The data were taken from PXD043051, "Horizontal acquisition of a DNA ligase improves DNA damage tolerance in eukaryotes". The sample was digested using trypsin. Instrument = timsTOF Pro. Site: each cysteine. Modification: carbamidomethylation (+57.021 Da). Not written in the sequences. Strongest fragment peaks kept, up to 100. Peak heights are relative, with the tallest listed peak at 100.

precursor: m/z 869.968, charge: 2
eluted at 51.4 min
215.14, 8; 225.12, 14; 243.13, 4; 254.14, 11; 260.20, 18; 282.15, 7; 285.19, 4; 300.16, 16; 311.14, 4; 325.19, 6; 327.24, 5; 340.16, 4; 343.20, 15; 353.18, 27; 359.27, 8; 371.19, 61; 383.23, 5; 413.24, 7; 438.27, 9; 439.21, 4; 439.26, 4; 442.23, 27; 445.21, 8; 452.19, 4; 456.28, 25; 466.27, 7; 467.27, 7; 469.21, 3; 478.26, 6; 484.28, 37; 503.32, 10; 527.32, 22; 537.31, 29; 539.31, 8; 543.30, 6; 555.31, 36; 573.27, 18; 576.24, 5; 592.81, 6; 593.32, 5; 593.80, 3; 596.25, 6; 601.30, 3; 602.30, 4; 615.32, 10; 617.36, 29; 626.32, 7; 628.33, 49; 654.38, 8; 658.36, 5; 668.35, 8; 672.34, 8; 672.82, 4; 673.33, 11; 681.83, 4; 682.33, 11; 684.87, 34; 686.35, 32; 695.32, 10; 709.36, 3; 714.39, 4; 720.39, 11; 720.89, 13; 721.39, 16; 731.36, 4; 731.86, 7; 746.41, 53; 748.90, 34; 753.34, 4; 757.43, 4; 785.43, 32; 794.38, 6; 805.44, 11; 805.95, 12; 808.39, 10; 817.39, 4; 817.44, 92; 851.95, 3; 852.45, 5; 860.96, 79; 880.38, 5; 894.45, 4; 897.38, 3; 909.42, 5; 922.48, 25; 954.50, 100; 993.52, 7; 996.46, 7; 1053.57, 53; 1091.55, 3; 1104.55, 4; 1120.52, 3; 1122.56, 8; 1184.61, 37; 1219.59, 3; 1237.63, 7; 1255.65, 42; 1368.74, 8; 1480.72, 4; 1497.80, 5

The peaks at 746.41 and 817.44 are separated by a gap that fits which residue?
gap=71.03; residue=alanine (A); residue mass=71.04

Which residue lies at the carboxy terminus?
It is lysine (K).

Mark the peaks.
260.20 = y2, 359.27 = y3, 503.32 = y5, 617.36 = y6, 746.41 = y7, 817.44 = y8, 954.50 = y9, 1053.57 = y10, 1184.61 = y11, 592.81 = y11++, 1255.65 = y12, 628.33 = y12++, 1368.74 = y13, 684.87 = y13++, 720.39 = y14++, 748.90 = y15++, 805.44 = y16++, 243.13 = b2, 300.16 = b3, 371.19 = b4, 484.28 = b5, 555.31 = b6, 686.35 = b7, 785.43 = b8, 922.48 = b9, 993.52 = b10, 1122.56 = b11, 1237.63 = y12-H2O, 225.12 = b2-H2O, 282.15 = b3-H2O, 353.18 = b4-H2O, 466.27 = b5-H2O, 537.31 = b6-H2O, 668.35 = b7-H2O, 1104.55 = b11-H2O, 1219.59 = b12-NH3, 681.83 = b14-H2O++, 682.33 = b14-NH3++, 731.36 = b15-H2O++, 731.86 = b15-NH3++, 215.14 = a2, 343.20 = a4, 456.28 = a5, 527.32 = a6, 658.36 = a7, 757.43 = a8, 860.96 = p-H2O++, 439.21 = internal AMVH, 452.19 = internal HAEN, 720.89 = y14++ isotope, 721.39 = y14++ 2nd isotope, 805.95 = y16++ isotope

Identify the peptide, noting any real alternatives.
  ELGAIAMVHAENGSVIK [99%]

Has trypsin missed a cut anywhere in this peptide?
No missed cleavages.

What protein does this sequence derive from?
dihydropyrimidinase (EDS130_LOCUS30807, A0A815DZE7, Adineta ricciae), residues 246 to 262 (shared; other genes: 5).

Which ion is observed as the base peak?
The ion at m/z 954.50 is y9, corresponding to the last 9 residues (HAENGSVIK), charge 1+.

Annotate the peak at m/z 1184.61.
The ion observed at m/z 1184.61 is y11. It represents the last 11 residues (MVHAENGSVIK), charge 1+.